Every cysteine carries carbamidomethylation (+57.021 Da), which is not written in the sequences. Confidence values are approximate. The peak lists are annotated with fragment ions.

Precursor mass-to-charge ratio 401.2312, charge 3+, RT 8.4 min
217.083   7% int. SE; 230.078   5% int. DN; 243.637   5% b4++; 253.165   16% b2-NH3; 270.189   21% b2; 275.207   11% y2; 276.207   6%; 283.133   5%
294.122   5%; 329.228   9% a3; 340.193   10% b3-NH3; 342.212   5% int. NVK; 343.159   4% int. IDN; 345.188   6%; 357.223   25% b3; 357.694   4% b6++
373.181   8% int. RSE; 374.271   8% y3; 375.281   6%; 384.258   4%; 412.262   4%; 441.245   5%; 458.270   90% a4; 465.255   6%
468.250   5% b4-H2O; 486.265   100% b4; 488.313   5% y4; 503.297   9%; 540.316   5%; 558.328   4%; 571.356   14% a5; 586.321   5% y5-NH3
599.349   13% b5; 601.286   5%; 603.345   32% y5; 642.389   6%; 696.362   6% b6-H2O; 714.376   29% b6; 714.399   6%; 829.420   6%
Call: LRSEIDNVKK, probability 99%
Calculated mass: 1200.6826 Da
Precursor error: -9.0 ppm
Intensity explained: 83%
Bond coverage: 7 of 9
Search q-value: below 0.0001
Residues the ladder does not order: L1-R2

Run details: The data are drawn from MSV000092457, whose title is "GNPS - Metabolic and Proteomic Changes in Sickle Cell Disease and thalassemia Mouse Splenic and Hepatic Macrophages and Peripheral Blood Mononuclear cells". The sample under study is from Mus musculus. The study asks how macrophage metabolism and proteome are reprogrammed in two mouse models of beta-globin disorders: Berkeley sickle cell mice (Berk-ss) and beta-thalassemia mice (Hbbth3/+). Both are compared with background C57BL6/J mice. Spleen macrophages, liver macrophages and peripheral blood mononuclear cells were profiled by metabolomics and proteomics. Sample conditions: material: spleen macrophages; health: beta-thalassemia; genotype: Hbbth3/+ (heterozygous beta1/beta2 globin deletion). Digestion of the proteins employed trypsin. Instrument: timsTOF Pro 2.